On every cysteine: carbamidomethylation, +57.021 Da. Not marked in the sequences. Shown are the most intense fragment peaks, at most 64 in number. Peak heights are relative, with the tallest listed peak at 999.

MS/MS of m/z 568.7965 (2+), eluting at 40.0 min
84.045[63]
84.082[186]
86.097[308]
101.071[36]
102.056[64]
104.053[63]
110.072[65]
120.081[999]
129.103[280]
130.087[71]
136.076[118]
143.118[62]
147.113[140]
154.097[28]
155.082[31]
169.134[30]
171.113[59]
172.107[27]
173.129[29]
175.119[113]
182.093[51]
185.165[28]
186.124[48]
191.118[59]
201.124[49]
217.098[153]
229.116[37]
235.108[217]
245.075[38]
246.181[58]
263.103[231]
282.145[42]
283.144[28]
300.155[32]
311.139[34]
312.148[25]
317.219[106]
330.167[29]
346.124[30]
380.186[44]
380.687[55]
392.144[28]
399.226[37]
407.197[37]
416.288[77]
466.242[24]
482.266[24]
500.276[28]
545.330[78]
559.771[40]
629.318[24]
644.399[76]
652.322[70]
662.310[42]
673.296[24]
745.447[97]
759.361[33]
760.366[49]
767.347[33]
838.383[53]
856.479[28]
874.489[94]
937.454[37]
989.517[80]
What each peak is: E-H2O immonium (84.05), K-NH3 immonium (84.08), E immonium (102.06), F immonium (120.08), y1-H2O+ (129.10), y1-NH3+ (130.09), internal-VA-CO (143.12), y1+ (147.11), internal-VA (171.11), internal-TV-CO (173.13), internal-TV (201.12), internal-VE (229.12), a2+ (235.11), internal-DE (245.08), y2+ (246.18), b2+ (263.10), internal-EVA-H2O (282.15), internal-EVA (300.16), y3+ (317.22), internal-ETV (330.17), internal-DET (346.12), b3+ (392.14), internal-VEVA (399.23), y4+ (416.29), y5+ (545.33), y6+ (644.40), y7+ (745.45), y8-H2O+ (856.48), y8+ (874.49), y9+ (989.52)
Match: FDETVEVAVK
Match probability: 0.99
Monoisotopic mass: 1135.5761 Da
Backbone bonds with an ion: 9 of 9
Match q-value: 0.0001
Order not shown by the fragments: none

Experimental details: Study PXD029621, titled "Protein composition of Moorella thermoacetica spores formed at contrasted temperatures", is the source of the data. Species: Moorella thermoacetica ATCC 39073. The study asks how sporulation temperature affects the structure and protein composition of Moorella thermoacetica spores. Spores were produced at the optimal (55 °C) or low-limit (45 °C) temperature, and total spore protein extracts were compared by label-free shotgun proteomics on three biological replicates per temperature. Digestion was done with trypsin. Instrument: Exactive Plus (fragmentation by HCD).